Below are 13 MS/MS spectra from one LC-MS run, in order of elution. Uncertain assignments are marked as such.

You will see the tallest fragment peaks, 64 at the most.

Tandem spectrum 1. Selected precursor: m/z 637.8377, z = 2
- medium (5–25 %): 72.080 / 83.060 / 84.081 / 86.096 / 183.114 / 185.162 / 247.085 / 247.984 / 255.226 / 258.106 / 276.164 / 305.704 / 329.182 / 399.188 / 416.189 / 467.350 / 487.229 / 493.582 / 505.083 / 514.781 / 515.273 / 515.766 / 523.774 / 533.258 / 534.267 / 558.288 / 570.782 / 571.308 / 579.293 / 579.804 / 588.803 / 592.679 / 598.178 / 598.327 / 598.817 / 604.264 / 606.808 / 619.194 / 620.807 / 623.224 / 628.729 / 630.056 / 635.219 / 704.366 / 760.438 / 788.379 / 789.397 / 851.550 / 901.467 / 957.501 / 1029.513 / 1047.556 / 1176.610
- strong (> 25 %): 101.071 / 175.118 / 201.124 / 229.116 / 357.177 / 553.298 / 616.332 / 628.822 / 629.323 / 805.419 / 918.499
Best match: VEQLTK[Carbamyl]QETR
ID confidence: fairly high
Precursor error: -1.4 ppm
Intensity explained: 53%
Peak annotations:
* 175.118 = y1
* 276.164 = y2
* 533.258 = y4
* 704.366 = y5
* 805.419 = y6
* 918.499 = y7
* 523.774 = y8++
* 229.116 = b2
* 357.177 = b3
* 571.308 = b5
* 788.379 = y6-NH3
* 901.467 = y7-NH3
* 1029.513 = y8-NH3
* 514.781 = y8-H2O++
* 515.273 = y8-NH3++
* 579.293 = y9-H2O++
* 553.298 = b5-H2O
* 201.124 = a2
* 329.182 = a3
* 628.822 = precursor-H2O++
* 629.323 = precursor-NH3++
* 258.106 = int. EQ
* 72.080 = immonium V
* 86.096 = immonium L/I
* 101.071 = immonium Q

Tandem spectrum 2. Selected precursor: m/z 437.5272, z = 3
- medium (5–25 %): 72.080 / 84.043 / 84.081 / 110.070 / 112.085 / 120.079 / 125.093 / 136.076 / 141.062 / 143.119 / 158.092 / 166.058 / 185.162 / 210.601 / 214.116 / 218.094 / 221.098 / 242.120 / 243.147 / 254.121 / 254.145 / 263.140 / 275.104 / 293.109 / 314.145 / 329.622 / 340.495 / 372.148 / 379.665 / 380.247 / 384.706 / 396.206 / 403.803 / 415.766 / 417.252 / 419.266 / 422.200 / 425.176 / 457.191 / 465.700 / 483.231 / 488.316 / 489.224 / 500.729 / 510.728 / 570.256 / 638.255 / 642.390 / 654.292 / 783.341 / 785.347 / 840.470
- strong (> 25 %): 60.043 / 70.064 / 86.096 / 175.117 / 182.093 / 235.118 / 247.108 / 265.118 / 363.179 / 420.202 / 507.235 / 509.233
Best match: EYPHEFSGGMR isolated at M+1
ID confidence: high
Intensity explained: 52%
Peak annotations:
* 175.117 = y1
* 363.179 = y3
* 182.093 = y3++
* 420.202 = y4
* 210.601 = y4++
* 507.235 = y5
* 254.121 = y5++
* 654.292 = y6
* 783.341 = y7
* 509.233 = y9++
* 293.109 = b2
* 158.092 = y1-NH3
* 489.224 = y5-H2O
* 275.104 = b2-H2O
* 372.148 = b3-H2O
* 638.255 = b5-H2O
* 265.118 = a2
* 235.118 = int. PH
* 60.043 = immonium S
* 70.064 = immonium P
* 84.043 = immonium E-H2O
* 110.070 = immonium H
* 112.085 = immonium R-NH3
* 120.079 = immonium F
* 136.076 = immonium Y

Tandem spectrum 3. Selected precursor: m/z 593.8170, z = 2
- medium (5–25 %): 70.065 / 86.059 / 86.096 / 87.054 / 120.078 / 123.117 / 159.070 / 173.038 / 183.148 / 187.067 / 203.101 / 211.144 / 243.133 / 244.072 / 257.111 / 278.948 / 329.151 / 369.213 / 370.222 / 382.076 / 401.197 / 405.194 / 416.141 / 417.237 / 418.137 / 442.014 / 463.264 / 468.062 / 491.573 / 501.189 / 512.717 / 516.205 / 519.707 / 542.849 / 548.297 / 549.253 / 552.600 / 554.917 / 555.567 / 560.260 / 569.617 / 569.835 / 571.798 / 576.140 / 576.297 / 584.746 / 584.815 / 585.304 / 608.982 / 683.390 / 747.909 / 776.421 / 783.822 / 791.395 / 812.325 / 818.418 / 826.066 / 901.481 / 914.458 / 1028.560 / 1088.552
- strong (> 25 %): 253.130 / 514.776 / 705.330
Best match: GTPLIQ[Deamidated]C[Carbamidomethyl]QIR
ID confidence: low
Competing matches: GTPLIQC[Carbamidomethyl]Q[Deamidated]IR (very low)
Positional isomers that this scan does not fully resolve.
Peak annotations (top candidate):
* 576.297 = y4
* 705.330 = y5
* 818.418 = y6
* 1028.560 = y8
* 514.776 = y8++
* 369.213 = b4
* 401.197 = y6-NH3++
* 914.458 = y7-NH3
* 584.815 = precursor-H2O++
* 585.304 = precursor-NH3++
* 418.137 = int. Q[Deamidated]C[Carbamidomethyl]Q
* 70.065 = immonium P
* 86.096 = immonium L/I

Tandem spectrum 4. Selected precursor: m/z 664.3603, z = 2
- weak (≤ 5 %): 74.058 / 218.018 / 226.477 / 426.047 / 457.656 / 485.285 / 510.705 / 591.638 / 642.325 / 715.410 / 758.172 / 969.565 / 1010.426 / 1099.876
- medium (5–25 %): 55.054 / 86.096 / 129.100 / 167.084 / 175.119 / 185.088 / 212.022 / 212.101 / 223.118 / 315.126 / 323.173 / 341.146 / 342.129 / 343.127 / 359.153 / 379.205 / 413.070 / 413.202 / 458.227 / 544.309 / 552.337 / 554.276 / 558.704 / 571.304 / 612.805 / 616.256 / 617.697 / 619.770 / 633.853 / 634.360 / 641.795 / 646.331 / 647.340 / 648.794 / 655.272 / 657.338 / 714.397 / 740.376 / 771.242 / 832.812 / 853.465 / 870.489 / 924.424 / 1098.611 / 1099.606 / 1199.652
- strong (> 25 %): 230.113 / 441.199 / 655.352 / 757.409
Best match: QTEVIPQWK[Carbamyl]R
ID confidence: medium
Peak annotations:
* 175.119 = y1
* 757.409 = y5
* 379.205 = y5++
* 870.489 = y6
* 969.565 = y7
* 485.285 = y7++
* 1098.611 = y8
* 1199.652 = y9
* 230.113 = b2
* 359.153 = b3
* 458.227 = b4
* 571.304 = b5
* 740.376 = y5-NH3
* 853.465 = y6-NH3
* 212.101 = b2-H2O
* 341.146 = b3-H2O
* 342.129 = b3-NH3
* 441.199 = b4-NH3
* 554.276 = b5-NH3
* 655.352 = precursor-H2O++
* 86.096 = immonium L/I
* 1099.606 = y8 isotope

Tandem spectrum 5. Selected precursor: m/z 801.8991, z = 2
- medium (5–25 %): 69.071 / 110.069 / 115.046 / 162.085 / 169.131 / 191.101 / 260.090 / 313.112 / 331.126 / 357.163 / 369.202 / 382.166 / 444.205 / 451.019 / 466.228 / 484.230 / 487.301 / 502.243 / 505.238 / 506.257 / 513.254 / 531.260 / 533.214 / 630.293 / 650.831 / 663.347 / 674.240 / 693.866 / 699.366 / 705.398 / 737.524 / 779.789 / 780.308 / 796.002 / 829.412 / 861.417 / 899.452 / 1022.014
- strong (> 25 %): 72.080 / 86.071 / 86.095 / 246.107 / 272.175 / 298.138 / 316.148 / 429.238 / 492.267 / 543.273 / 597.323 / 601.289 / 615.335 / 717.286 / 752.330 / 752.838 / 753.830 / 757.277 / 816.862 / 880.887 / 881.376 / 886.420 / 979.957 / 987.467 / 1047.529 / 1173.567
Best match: ESVISVTGEVAEEPR isolated at M+1
ID confidence: fairly high
Intensity explained: 29%
Peak annotations:
* 601.289 = y5
* 886.420 = y8
* 987.467 = y9
* 1173.567 = y11
* 316.148 = b3
* 429.238 = b4
* 615.335 = b6
* 298.138 = b3-H2O
* 597.323 = b6-H2O
* 72.080 = immonium V
* 86.095 = immonium L/I

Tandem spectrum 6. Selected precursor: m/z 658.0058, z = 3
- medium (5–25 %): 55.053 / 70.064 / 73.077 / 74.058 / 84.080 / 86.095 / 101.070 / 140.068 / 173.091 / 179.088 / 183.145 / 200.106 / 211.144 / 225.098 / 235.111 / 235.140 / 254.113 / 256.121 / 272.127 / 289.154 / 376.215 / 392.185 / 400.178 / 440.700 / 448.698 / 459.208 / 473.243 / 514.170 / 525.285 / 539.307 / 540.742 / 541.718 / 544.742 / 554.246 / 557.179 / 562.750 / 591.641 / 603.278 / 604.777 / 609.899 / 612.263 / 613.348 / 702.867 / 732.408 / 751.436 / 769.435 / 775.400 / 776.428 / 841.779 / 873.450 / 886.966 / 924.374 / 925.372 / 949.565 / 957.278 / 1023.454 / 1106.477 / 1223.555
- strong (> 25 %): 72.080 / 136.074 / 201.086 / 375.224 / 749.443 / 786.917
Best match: none found

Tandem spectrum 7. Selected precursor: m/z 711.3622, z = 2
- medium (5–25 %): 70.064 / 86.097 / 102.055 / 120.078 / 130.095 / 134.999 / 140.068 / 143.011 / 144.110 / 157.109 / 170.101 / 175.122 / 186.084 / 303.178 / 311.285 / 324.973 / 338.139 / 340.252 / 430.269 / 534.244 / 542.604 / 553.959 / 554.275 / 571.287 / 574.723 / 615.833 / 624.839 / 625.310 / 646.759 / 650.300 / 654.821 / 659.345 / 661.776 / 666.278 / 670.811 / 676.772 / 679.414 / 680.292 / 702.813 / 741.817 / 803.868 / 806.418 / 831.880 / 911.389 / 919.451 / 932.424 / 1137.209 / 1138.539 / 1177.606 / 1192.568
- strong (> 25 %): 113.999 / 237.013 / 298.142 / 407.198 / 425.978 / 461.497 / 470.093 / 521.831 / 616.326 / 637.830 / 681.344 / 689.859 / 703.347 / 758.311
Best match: FPAEK[Carbamyl]FADAVGAR
ID confidence: very low
Peak annotations:
* 175.122 = y1
* 303.178 = y3
* 659.345 = y7
* 806.418 = y8
* 1177.606 = y11
* 637.830 = y12++
* 157.109 = y1-H2O
* 571.287 = y6-NH3
* 932.424 = b8-NH3
* 70.064 = immonium P
* 102.055 = immonium E

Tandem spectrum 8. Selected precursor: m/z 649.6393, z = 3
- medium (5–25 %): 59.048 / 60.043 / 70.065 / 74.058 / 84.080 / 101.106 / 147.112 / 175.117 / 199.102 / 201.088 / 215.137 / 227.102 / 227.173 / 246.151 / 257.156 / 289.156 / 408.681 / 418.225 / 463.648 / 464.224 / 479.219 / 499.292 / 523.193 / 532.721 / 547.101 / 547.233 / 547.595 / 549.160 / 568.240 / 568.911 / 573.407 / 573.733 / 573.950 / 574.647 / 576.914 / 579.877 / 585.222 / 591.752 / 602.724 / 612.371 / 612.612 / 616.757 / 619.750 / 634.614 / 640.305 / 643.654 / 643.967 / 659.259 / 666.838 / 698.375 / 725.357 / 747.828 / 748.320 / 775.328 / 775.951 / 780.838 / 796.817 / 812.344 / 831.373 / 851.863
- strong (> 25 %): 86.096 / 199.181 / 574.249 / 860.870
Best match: unknown

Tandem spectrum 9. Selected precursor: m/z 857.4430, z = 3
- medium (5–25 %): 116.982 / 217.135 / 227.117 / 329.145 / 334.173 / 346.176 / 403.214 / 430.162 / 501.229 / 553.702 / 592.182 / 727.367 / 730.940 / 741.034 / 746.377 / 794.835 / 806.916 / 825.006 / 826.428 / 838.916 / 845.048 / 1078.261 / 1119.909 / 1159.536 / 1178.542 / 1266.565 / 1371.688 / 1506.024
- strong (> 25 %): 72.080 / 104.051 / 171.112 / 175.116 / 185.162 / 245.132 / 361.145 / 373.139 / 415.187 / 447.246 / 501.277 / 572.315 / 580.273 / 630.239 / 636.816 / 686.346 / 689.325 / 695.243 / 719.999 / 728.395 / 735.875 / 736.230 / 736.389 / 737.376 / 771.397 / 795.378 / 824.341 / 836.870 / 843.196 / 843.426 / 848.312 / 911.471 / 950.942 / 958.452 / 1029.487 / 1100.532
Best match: MITGASQADNAVLVVAADDGVAPQTR
ID confidence: fairly high
Precursor error: +10.3 ppm
Intensity explained: 34%
Peak annotations:
* 175.116 = y1
* 501.277 = y4
* 572.315 = y5
* 728.395 = y7
* 843.426 = y8
* 958.452 = y9
* 1029.487 = y10
* 1100.532 = y11
* 245.132 = b2
* 346.176 = b3
* 689.325 = b7
* 1159.536 = b12
* 1371.688 = b14
* 227.117 = b2-H2O
* 217.135 = a2
* 72.080 = immonium V
* 104.051 = immonium M

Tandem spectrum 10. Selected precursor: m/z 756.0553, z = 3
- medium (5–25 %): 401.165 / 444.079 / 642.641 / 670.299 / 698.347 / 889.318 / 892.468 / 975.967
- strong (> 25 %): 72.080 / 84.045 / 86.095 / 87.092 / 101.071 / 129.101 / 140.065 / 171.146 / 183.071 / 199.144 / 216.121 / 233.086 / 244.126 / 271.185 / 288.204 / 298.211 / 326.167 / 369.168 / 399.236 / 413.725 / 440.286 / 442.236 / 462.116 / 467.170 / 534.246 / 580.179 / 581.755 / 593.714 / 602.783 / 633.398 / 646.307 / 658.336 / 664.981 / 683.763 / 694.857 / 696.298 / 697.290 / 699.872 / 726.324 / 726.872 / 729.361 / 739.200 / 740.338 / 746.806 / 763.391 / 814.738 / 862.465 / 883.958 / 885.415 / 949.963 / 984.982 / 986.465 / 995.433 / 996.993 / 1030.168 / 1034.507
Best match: VVVAATGDDDVNLLVSQLSNSK and a sodium ion in place of a proton (+21.982 Da), position not fixed by the fragments
ID confidence: low
Peak annotations:
* 763.391 = y7
* 862.465 = y8
* 984.982 = y19++
* 1034.507 = y20++
* 199.144 = b2
* 298.211 = b3
* 440.286 = b5
* 129.101 = y1-H2O
* 699.872 = y13-H2O++
* 975.967 = y19-H2O++
* 171.146 = a2
* 244.126 = int. AAT
* 72.080 = immonium V
* 84.045 = immonium Q-NH3
* 86.095 = immonium L/I
* 101.071 = immonium Q

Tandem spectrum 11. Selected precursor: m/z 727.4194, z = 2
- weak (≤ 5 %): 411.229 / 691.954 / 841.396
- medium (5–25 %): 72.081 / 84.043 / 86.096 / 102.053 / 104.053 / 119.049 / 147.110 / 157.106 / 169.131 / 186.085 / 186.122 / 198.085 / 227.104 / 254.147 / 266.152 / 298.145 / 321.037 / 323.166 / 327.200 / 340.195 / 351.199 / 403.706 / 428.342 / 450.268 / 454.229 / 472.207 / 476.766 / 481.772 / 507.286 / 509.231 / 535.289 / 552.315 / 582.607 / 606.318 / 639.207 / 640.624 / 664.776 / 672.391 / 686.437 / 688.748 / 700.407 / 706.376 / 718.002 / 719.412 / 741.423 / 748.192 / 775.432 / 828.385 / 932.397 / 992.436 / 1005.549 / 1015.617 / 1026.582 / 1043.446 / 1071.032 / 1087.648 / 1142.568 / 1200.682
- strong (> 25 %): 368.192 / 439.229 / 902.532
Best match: [Delta:H(2)C(2)]-LGGNALPELIVFGK
ID confidence: fairly high
Precursor error: -6.7 ppm
Intensity explained: 53%
Peak annotations:
* 147.110 = y1
* 351.199 = y3
* 450.268 = y4
* 902.532 = y8
* 1015.617 = y9
* 1200.682 = y11
* 254.147 = b3
* 368.192 = b4
* 439.229 = b5
* 552.315 = b6
* 186.122 = y2-H2O
* 535.289 = b6-NH3
* 169.131 = a2
* 340.195 = a4
* 186.085 = int. NA
* 227.104 = int. PE
* 72.081 = immonium V
* 84.043 = immonium E-H2O
* 86.096 = immonium L/I

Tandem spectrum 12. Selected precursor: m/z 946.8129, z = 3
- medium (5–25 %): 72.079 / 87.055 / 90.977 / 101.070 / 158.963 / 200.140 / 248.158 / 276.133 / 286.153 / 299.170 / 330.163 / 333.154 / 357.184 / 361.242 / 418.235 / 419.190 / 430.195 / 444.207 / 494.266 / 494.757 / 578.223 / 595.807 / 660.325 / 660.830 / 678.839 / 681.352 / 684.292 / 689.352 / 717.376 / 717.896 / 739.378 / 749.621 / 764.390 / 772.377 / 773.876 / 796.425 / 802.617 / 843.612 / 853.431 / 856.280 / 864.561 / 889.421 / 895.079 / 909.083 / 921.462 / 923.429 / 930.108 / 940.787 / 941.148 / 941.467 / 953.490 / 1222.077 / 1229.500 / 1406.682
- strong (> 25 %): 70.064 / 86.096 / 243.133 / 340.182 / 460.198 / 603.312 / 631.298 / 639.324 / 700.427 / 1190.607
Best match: ATSEAK[Carbamyl]SVGLFANIESPDFMPELITK
ID confidence: low
Peak annotations:
* 248.158 = y2
* 361.242 = y3
* 700.427 = y6
* 1190.607 = y10
* 595.807 = y10++
* 639.324 = y11++
* 1406.682 = y12
* 460.198 = b5
* 631.298 = b6
* 494.266 = b10++
* 603.312 = b12++
* 660.325 = b13++
* 772.377 = b15-H2O++
* 941.148 = precursor-NH3+++
* 243.133 = int. IE
* 299.170 = int. ANI
* 330.163 = int. IES
* 333.154 = int. FAN
* 340.182 = int. PEL
* 444.207 = int. NIES
* 70.064 = immonium P
* 72.079 = immonium V
* 86.096 = immonium L/I
* 87.055 = immonium N
* 660.830 = b13++ isotope

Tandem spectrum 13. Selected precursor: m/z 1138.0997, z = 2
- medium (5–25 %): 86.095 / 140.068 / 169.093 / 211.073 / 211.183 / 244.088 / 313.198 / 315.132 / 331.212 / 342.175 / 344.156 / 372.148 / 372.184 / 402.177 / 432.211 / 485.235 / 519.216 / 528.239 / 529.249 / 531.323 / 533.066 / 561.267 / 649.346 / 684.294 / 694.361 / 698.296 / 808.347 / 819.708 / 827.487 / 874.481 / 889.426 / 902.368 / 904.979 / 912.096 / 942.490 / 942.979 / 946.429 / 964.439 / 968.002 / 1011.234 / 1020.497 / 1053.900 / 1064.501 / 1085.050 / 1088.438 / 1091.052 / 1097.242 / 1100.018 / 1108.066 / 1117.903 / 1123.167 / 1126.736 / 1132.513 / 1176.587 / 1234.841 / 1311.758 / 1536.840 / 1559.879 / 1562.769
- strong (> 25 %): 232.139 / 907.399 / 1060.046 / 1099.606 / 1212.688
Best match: [Carbamyl]-IGQGESTTFVLPQELTSLVGR
ID confidence: fairly high
Precursor error: -0.3 ppm
Intensity explained: 41%
Peak annotations:
* 232.139 = y2
* 331.212 = y3
* 531.323 = y5
* 1099.606 = y10
* 1212.688 = y11
* 1311.758 = y12
* 1559.879 = y14
* 874.481 = y16++
* 1060.046 = y20++
* 342.175 = b3
* 528.239 = b5
* 964.439 = b9
* 1176.587 = b11
* 313.198 = y3-H2O
* 946.429 = b9-H2O
* 372.148 = int. GQGE
* 86.095 = immonium L/I

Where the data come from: Organism: Haloferax mediterranei ATCC 33500. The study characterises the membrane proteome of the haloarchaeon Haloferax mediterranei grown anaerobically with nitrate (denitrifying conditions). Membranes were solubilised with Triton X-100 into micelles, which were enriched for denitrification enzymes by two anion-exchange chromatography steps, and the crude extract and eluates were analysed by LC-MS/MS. Conditions of this sample: strain: R-4 (ATCC 33500); material: membrane fraction (detergent micelles); genotype: wild type; treatment: anaerobic with 50 mM nitrate (denitrifying); time: 6 days anaerobic incubation; medium: 20% salt water with 0.5% yeast extract; extract: Triton X-100 solubilised membrane proteins; method: reversed-phase peptide LC, positive ESI QTOF, Auto MS/MS. The digesting enzyme was trypsin. Ion dissociation was performed by CID.